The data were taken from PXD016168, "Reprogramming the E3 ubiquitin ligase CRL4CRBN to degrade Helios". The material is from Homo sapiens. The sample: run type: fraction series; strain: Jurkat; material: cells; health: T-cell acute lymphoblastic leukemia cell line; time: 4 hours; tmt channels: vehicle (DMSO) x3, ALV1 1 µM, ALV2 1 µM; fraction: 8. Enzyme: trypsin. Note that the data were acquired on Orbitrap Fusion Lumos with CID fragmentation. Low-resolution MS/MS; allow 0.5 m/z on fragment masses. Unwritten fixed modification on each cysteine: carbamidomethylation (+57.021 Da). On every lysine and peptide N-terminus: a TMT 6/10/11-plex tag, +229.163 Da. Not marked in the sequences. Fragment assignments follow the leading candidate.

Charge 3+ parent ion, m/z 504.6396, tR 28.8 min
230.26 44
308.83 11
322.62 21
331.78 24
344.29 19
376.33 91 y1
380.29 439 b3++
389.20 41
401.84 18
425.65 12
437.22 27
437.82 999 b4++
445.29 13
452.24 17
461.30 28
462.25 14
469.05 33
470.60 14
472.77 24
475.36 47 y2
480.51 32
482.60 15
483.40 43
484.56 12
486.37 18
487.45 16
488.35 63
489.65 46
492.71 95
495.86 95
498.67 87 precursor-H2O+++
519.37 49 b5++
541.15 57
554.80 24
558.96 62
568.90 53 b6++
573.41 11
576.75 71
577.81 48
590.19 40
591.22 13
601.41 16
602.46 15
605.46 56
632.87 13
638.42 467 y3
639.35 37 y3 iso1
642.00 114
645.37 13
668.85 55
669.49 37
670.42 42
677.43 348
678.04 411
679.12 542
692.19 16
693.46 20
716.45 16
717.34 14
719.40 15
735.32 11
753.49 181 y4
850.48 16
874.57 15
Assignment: GKDDYVK
Assignment confidence: 0.98
Mass error: +0.4 ppm
Explained intensity: 46%
Bonds covered: 4 of 6
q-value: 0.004
Source protein: Glutathione S-transferase P (GSTP1, P09211)
Location: 115-121
Taxon: Homo sapiens
Termini: one end was not made by the enzyme
Order taken from the database: G1-D3